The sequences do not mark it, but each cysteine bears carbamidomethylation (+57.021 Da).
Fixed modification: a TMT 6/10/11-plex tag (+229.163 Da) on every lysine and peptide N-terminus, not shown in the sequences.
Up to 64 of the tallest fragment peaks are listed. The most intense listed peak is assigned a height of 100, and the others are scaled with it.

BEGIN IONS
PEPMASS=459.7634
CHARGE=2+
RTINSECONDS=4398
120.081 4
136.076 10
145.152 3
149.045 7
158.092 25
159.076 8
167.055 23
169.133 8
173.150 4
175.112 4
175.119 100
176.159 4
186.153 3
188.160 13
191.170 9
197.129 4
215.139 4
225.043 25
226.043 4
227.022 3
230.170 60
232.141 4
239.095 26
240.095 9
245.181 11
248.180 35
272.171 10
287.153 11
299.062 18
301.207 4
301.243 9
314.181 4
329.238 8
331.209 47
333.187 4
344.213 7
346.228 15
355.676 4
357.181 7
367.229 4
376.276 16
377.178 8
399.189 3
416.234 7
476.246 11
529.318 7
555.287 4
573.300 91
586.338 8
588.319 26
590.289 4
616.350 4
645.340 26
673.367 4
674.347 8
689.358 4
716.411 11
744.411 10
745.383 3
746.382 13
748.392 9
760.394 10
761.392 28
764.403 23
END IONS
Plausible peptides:
1. VGSDGVR [more likely than not]
Peak annotations: y_1 (175.12); y_3 (331.21); y_6 (590.29); b_1 (329.24); b_4 (588.32); b_5 (645.34); b_6 (744.41); y_1-NH3 (158.09); y_3-NH3 (314.18); a_1 (301.24); a_6 (716.41); cleaved tag (230.17)

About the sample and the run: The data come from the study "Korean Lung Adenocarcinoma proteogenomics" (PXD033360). The material is from Homo sapiens. Experimental condition: material: lung tissue; clinical group: never-smoker lung adenocarcinoma without EGFR or ALK alteration; extract: tryptic peptides, high-pH reversed-phase fraction, global proteome; fraction: 2. Protein digestion was performed with trypsin. Run on Q Exactive, fragmented with HCD.